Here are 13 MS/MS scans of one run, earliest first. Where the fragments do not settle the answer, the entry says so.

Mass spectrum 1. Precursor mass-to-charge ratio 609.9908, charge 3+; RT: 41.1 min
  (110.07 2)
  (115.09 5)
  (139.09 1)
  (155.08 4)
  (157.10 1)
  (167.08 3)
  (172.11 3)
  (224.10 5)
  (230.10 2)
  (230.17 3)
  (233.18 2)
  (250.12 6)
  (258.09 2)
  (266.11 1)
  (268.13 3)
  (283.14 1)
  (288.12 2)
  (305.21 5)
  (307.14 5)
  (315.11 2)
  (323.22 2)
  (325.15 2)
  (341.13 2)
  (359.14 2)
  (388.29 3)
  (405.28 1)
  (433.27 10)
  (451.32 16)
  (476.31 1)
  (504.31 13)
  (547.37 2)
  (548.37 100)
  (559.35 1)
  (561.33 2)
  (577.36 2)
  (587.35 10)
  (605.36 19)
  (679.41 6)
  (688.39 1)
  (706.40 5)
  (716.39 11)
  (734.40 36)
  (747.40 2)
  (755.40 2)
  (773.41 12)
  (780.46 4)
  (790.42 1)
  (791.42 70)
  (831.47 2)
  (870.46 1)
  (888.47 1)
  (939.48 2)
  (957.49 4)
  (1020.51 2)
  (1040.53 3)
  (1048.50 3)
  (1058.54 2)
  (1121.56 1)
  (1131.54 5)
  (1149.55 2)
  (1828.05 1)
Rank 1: [+304.2071]-QATEGPC[+57.0215]TMPK[+304.2071]
Probability: 0.99
Theoretical neutral mass: 1826.9516 Da
Observed mass: 1826.951 Da
Peak annotations: 548.37 (y2+) | 791.42 (b5+) | 734.40 (b4+) | 605.36 (b3+) | 451.32 (y1+) | 504.31 (b2+) | 773.41 (b5-H2O+) | 716.39 (b4-H2O+) | 433.27 (b1+) | 587.35 (b3-H2O+) | 679.41 (y3+) | 706.40 (a4+) | 305.21 (intact tag) | 1131.54 (b8-H2O+) | 155.08 (int GP) | 780.46 (y4+) | 1048.50 (b7+) | 258.09 (int PC[+57.0215]) | 230.10 (int PC[+57.0215]-CO) | 315.11 (int GPC[+57.0215]) | 341.13 (int PC[+57.0215]T-H2O) | 359.14 (int PC[+57.0215]T) | 1020.51 (y6-NH3+) | 577.36 (a3+) | 1149.55 (b8+) | 870.46 (b6-H2O+) | 888.47 (b6+) | 476.31 (a2+) | 405.28 (a1+) | 1121.56 (a8+)

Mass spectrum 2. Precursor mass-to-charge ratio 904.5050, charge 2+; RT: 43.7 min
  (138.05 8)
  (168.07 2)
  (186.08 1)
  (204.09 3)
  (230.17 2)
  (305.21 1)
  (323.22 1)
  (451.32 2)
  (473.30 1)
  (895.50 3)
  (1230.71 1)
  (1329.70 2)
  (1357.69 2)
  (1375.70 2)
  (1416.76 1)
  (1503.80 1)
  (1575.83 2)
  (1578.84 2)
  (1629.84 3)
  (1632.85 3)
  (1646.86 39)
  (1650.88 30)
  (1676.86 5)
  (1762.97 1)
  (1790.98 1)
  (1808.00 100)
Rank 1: [+304.2071]-SGETSQASAIVK[+304.2071] with a sodium ion in place of a proton (+21.982 Da) (unlocalised)
Probability: 0.40
Observed mass: 1806.995 Da
Peak annotations: 1808.00 (prec+) | 895.50 (prec-H2O++) | 451.32 (y1+) | 1357.69 (b11+) | 1329.70 (a11+) | 1416.76 (y11+) | 305.21 (intact tag)

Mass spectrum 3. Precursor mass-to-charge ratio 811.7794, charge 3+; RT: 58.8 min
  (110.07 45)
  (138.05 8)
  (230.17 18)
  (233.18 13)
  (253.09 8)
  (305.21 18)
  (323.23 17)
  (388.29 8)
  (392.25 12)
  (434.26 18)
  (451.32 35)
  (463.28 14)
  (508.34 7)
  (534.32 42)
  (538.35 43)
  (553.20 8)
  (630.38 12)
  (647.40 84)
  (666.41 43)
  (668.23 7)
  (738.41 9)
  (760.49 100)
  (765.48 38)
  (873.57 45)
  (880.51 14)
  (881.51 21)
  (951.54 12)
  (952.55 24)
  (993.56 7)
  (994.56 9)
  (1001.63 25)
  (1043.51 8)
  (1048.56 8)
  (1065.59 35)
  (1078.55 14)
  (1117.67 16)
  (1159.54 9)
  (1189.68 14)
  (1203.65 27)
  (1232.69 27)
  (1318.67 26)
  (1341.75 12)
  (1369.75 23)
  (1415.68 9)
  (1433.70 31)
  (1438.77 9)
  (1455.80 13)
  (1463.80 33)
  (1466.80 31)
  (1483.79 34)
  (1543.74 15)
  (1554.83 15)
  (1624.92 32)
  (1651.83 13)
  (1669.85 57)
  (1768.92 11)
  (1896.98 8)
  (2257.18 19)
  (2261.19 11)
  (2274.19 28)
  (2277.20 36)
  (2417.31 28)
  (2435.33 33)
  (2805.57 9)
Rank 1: [+304.2071]-SAALLLQN[+0.9840]DHNADVQSK[+304.2071]
Probability: 0.55
Other contenders: [+304.2071]-SAALLLQNDHN[+0.9840]ADVQSK[+304.2071] (prob. 0.10)
Observed mass: 2432.316 Da
Peak annotations, assuming the first: 760.49 (b5+) | 647.40 (b4+) | 110.07 (immonium H) | 873.57 (b6+) | 666.41 (y3+) | 538.35 (y2+) | 534.32 (b3+) | 765.48 (y4+) | 451.32 (y1+) | 1065.59 (y7+) | 1001.63 (b7+) | 305.21 (intact tag) | 1543.74 (y11-NH3+) | 463.28 (b2+) | 880.51 (y5+) | 1651.83 (b13-NH3+) | 392.25 (b1+) | 951.54 (y6+) | 1768.92 (y13-H2O+) | 1415.68 (y10-NH3+) | 1048.56 (y7-NH3+) | 253.09 (int DH)

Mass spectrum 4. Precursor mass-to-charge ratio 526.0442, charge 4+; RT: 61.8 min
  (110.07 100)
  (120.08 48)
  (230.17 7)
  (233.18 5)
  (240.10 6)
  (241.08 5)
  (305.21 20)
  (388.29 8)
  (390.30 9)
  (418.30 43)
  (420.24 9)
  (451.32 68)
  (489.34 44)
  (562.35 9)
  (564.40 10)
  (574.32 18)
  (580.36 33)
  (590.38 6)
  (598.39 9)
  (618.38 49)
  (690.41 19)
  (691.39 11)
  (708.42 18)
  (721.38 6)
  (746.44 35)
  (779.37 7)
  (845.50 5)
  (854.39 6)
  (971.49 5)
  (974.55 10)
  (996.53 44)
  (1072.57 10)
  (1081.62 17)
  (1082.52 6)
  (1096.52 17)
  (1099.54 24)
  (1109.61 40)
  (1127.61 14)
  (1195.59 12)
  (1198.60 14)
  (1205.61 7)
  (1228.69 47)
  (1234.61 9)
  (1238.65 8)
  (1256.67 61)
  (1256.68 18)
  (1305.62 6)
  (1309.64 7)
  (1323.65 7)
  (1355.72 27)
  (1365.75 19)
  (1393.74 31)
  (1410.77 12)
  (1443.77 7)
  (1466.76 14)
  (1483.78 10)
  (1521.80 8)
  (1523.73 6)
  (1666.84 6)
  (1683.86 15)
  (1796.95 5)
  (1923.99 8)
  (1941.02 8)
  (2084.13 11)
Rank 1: no peptide assigned
Observed mass: 2100.148 Da

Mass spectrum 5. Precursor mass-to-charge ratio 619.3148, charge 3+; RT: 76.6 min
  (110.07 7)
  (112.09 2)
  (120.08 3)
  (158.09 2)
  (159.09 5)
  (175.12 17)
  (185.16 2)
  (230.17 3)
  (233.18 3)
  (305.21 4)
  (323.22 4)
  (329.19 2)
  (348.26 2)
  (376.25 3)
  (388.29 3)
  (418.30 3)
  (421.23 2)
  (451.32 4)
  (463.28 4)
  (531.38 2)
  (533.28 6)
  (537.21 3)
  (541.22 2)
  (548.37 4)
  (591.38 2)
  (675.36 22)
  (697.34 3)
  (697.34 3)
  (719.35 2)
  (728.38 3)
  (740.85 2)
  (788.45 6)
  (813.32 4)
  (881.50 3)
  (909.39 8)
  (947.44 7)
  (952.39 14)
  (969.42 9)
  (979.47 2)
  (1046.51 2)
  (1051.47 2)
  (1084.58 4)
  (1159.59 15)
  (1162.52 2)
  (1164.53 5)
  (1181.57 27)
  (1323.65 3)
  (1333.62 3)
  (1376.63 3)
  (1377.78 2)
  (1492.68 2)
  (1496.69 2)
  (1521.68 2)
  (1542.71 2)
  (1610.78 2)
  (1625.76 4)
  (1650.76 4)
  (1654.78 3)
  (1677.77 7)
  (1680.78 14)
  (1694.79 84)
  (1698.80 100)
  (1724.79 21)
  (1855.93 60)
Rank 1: [+304.2071]-ASPDLVPMGEWTAR plus a sodium ion in place of a proton (+21.982 Da), site not determined
Probability: 0.90
Observed mass: 1854.923 Da
Peak annotations: 1855.93 (prec+) | 175.12 (y1+) | 1159.59 (y10+) | 947.44 (y8+) | 533.28 (y4+) | 159.09 (immonium W) | 305.21 (intact tag) | 463.28 (b2+) | 1376.63 (y12-NH3+) | 697.34 (b4+) | 697.34 (y12++) | 1323.65 (b10+) | 376.25 (b1+) | 348.26 (a1+) | 1046.51 (y9+) | 719.35 (y6+) | 329.19 (y3-H2O+) | 740.85 (y13++) | 112.09 (immonium R-NH3) | 1610.78 (b12+) | 158.09 (y1-NH3+)

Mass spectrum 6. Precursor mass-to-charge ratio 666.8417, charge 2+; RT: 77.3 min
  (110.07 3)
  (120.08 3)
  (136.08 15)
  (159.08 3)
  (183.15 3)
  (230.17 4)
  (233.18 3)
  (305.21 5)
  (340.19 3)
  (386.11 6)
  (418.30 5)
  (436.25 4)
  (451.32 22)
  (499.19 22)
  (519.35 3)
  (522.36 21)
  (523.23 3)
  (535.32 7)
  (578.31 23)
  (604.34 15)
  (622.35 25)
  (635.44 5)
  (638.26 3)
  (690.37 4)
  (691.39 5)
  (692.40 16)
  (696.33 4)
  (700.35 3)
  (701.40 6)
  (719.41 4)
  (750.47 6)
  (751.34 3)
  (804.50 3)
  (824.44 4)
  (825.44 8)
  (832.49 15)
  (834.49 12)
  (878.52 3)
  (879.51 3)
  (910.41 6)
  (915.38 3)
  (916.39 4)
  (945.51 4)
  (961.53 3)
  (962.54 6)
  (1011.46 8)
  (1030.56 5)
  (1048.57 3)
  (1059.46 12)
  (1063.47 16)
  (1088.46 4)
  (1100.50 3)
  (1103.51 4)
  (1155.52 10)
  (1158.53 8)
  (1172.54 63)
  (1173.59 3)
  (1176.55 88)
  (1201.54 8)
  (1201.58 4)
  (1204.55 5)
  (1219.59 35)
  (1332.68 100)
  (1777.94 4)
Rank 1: no peptide assigned
Observed mass: 1331.669 Da

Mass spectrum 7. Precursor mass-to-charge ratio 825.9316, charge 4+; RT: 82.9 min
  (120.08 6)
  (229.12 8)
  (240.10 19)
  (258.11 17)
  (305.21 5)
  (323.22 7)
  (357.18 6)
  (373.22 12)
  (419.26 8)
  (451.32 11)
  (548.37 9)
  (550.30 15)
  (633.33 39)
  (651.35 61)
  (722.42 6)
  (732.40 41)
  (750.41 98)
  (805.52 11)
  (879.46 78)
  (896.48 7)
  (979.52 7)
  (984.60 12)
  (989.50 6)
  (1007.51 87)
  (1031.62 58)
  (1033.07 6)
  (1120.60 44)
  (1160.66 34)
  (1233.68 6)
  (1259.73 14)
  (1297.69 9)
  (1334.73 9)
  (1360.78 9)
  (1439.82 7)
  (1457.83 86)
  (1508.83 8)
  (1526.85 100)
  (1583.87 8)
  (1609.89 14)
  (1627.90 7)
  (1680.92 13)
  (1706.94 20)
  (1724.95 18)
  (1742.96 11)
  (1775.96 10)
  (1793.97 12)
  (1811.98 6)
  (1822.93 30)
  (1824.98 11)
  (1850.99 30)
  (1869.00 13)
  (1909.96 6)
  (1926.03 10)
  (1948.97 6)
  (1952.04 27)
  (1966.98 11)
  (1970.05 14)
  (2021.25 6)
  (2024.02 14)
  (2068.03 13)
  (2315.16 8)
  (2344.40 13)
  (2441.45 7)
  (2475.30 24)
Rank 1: [+304.2071]-NMTVEQLLTGSPTS[+79.9663]PTVEPEK[+304.2071]PTR
Probability: 0.90
Theoretical neutral mass: 3299.6970 Da
Observed mass: 3299.697 Da
Peak annotations: 1526.85 (y11-H3PO4+) | 750.41 (b4+) | 1007.51 (b6+) | 1457.83 (y10+) | 879.46 (b5+) | 651.35 (b3+) | 1031.62 (y6+) | 1120.60 (b7+) | 732.40 (b4-H2O+) | 633.33 (b3-H2O+) | 1160.66 (y7+) | 1822.93 (y13+) | 240.10 (int EQ-H2O) | 1724.95 (y13-H3PO4+) | 258.11 (int EQ) | 550.30 (b2+) | 1259.73 (y8+) | 1970.05 (y16-H3PO4+) | 2068.03 (y16+) | 1869.00 (y15-H3PO4+) | 373.22 (y3+) | 805.52 (y4+) | 1966.98 (y15+) | 1334.73 (b9+) | 1360.78 (y9+) | 229.12 (int VE) | 419.26 (b1+) | 1439.82 (y10-H2O+) | 979.52 (a6+) | 1627.90 (y12-H3PO4+) | 1948.97 (y15-H2O+) | 1811.98 (y14-H3PO4+) | 1233.68 (b8+) | 722.42 (a4+) | 989.50 (b6-H2O+) | 1909.96 (y14+) | 357.18 (int VEQ) | 305.21 (intact tag)

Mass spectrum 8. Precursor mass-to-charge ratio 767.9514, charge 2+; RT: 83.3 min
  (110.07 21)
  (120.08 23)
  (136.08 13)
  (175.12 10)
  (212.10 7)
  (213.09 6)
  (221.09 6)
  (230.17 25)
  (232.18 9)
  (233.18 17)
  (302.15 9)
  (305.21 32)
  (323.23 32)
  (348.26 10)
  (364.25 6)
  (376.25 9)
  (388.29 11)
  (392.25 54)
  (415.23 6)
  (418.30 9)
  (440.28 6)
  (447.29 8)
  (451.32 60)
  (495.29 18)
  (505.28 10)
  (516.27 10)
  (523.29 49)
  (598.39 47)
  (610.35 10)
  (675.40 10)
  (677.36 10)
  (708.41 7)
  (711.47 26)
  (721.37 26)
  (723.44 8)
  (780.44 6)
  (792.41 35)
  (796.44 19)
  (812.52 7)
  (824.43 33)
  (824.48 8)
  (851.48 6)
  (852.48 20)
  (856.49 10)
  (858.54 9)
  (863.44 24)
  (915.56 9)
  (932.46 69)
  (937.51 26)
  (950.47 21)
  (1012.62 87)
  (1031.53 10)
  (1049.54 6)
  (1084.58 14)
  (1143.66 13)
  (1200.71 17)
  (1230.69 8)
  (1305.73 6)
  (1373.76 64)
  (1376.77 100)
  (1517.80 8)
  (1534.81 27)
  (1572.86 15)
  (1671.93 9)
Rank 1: [+304.2071]-SMPGFLFK[+304.2071]
Probability: 0.99
Theoretical neutral mass: 1533.8875 Da
Observed mass: 1533.888 Da
Peak annotations: 1012.62 (y6+) | 451.32 (y1+) | 392.25 (b1+) | 523.29 (b2+) | 598.39 (y2+) | 824.43 (b5+) | 305.21 (intact tag) | 937.51 (b6+) | 711.47 (y3+) | 120.08 (immonium F) | 796.44 (a5+) | 495.29 (a2+) | 1084.58 (b7+) | 1143.66 (y7+) | 505.28 (b2-H2O+) | 677.36 (b4+) | 858.54 (y4+) | 302.15 (int PGF) | 915.56 (y5+) | 415.23 (int PGFL) | 364.25 (a1+)

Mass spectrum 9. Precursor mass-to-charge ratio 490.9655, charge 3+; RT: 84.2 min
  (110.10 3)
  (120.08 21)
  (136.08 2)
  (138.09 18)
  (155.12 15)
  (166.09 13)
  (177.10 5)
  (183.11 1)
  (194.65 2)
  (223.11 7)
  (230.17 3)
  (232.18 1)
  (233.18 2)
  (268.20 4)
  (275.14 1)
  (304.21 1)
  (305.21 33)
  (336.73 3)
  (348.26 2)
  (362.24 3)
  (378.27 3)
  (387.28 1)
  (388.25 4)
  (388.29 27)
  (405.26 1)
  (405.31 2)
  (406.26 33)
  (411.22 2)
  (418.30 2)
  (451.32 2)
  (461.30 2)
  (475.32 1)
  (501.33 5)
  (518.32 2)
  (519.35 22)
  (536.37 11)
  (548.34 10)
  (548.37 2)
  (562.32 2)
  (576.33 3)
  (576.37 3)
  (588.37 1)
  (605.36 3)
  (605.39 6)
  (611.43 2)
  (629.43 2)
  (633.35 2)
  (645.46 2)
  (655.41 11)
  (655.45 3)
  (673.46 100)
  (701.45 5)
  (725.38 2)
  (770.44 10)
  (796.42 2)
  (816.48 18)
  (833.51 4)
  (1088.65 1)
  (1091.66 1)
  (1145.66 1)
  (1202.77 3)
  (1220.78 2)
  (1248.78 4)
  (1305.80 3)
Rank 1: [+304.2071]-TLS[-18.0106]IDK[+304.2071]GF
Probability: 0.90
Theoretical neutral mass: 1469.8739 Da
Observed mass: 1469.875 Da
Peak annotations: 673.46 (a4+) | 406.26 (b1+) | 305.21 (intact tag) | 519.35 (b2+) | 120.08 (immonium F) | 816.48 (b5+) | 166.09 (y1+) | 655.41 (y3+) | 770.44 (y4+) | 223.11 (y2+) | 501.33 (b2-H2O+) | 701.45 (b4+) | 1248.78 (b6+) | 1305.80 (b7+) | 605.36 (int DK[+304.2071]G) | 378.27 (a1+) | 1220.78 (a6+) | 411.22 (int LS[-18.0106]ID) | 588.37 (b3+)

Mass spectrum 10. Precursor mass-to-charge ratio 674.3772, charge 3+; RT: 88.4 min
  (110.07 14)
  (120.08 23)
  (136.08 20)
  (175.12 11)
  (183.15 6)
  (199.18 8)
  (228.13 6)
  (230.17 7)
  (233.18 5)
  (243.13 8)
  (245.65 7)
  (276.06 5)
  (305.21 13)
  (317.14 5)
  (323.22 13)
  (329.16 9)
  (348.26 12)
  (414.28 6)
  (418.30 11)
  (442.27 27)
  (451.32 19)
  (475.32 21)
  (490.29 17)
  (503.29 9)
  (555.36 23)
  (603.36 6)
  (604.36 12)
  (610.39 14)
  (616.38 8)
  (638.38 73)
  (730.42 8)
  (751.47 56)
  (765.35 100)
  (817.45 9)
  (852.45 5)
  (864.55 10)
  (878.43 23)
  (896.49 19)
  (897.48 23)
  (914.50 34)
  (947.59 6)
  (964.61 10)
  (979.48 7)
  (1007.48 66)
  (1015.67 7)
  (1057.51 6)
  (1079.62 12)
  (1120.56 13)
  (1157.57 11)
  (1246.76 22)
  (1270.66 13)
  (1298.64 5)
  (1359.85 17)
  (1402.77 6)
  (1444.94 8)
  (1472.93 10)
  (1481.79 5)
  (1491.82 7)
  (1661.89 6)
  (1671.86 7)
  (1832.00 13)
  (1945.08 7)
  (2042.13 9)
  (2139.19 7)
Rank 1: [+304.2071]-LGYILT[-18.0106]C[+57.0215]PSNLGTGLR
Probability: 0.90
Theoretical neutral mass: 2020.1100 Da
Observed mass: 2020.110 Da
Peak annotations: 638.38 (b3+) | 751.47 (b4+) | 914.50 (y9+) | 897.48 (y9-NH3+) | 475.32 (b2+) | 136.08 (immonium Y) | 896.49 (y9-H2O+) | 610.39 (a3+) | 1270.66 (y12+) | 305.21 (intact tag) | 1157.57 (y11+) | 175.12 (y1+) | 418.30 (b1+) | 864.55 (b5+) | 817.45 (y8+) | 503.29 (y5+) | 730.42 (y7+) | 616.38 (y6+) | 1057.51 (y10-NH3+) | 947.59 (b6+)

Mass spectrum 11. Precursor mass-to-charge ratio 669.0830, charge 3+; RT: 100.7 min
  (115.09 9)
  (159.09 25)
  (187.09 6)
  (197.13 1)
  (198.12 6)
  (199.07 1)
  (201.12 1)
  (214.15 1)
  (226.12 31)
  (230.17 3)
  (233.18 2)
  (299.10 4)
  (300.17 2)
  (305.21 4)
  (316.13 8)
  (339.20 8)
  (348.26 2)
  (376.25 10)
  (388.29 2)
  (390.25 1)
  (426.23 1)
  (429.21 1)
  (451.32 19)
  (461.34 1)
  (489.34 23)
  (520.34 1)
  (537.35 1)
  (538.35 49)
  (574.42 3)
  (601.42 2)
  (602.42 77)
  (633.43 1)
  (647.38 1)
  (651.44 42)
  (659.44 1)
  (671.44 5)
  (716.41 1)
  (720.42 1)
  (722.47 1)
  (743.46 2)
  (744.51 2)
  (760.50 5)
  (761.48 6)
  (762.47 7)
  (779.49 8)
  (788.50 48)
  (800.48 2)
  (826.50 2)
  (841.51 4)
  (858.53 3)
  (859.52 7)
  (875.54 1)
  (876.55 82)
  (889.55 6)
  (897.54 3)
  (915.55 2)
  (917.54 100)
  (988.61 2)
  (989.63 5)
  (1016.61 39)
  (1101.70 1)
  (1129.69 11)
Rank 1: [+304.2071]-ALLWEVLPQLSK[+304.2071]
Probability: 0.99
Theoretical neutral mass: 2004.2269 Da
Observed mass: 2004.227 Da
Peak annotations: 917.54 (b5+) | 876.55 (y5+) | 602.42 (b3+) | 538.35 (y2+) | 788.50 (b4+) | 651.44 (y3+) | 1016.61 (b6+) | 226.12 (int PQ) | 159.09 (immonium W) | 489.34 (b2+) | 451.32 (y1+) | 1129.69 (b7+) | 376.25 (b1+) | 779.49 (y4+) | 316.13 (int WE) | 339.20 (int LPQ) | 762.47 (y4-NH3+) | 859.52 (y5-NH3+) | 198.12 (int PQ-CO) | 761.48 (y4-H2O+) | 889.55 (a5+) | 989.63 (y6+) | 760.50 (a4+) | 305.21 (intact tag) | 574.42 (a3+) | 858.53 (y5-H2O+) | 988.61 (a6+) | 348.26 (a1+) | 300.17 (int LW) | 1101.70 (a7+) | 426.23 (int PQLS) | 201.12 (int LS) | 633.43 (y3-H2O+) | 520.34 (y2-H2O+) | 461.34 (a2+) | 429.21 (int LWE) | 390.25 (y4++)

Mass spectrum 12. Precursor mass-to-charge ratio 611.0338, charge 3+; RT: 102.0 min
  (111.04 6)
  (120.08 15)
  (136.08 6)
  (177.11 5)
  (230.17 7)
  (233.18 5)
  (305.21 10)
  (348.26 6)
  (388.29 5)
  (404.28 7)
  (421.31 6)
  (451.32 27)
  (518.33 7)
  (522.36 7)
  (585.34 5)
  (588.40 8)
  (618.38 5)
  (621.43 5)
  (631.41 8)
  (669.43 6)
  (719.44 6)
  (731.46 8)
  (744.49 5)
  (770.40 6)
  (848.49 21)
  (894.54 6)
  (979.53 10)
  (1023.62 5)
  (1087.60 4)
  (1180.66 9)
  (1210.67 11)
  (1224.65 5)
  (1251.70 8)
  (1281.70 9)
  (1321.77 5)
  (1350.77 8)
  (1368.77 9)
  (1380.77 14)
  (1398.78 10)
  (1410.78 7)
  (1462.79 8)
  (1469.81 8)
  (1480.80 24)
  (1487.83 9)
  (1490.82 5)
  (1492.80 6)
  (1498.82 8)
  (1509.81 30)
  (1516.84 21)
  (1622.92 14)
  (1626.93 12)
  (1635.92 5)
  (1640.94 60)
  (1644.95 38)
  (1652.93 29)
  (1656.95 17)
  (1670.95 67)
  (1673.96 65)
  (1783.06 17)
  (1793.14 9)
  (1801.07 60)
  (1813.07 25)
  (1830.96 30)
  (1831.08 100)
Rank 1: [+304.2071]-VNLLSVLEAVK[+304.2071] + a calcium ion in place of two protons (+37.947 Da) (site open)
Probability: 0.40
Observed mass: 1830.080 Da
Peak annotations: 1831.08 (prec+) | 451.32 (y1+) | 1380.77 (b10+) | 1210.67 (b8+) | 305.21 (intact tag) | 1281.70 (b9+) | 631.41 (b3+) | 518.33 (b2+) | 404.28 (b1+) | 1410.78 (y10-NH3+) | 770.40 (y4-H2O+) | 744.49 (b4+) | 621.43 (y3+) | 1087.60 (y7+)

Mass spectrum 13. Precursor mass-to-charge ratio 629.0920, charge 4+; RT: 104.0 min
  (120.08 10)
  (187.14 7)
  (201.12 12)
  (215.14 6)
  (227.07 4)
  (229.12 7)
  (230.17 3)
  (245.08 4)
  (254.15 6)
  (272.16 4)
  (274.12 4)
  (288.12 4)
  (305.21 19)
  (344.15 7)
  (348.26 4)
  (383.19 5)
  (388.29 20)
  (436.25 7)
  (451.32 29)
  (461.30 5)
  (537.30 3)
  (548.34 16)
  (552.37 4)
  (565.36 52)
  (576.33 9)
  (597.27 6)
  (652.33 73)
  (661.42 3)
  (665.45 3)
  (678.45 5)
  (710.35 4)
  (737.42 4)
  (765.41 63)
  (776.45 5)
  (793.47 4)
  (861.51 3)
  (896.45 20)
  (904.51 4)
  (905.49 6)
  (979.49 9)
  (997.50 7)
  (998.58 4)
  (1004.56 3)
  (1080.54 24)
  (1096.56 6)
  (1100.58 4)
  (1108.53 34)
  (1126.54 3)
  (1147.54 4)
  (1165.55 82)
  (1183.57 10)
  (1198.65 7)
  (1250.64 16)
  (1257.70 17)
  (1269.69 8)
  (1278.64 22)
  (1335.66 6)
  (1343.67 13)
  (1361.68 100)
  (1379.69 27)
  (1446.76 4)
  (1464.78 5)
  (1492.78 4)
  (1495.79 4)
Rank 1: unidentified
Observed mass: 2512.339 Da

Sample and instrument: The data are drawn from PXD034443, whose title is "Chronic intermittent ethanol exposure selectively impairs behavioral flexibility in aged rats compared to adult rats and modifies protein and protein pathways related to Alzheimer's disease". Biological source: Rattus norvegicus. Experimental condition: material: hippocampus; time: aged (70 weeks old at start); tmt mix: ethanol gavage and water gavage rats; fraction: 24. Peptides were produced with trypsin as the protease. The spectra were recorded on Q Exactive HF.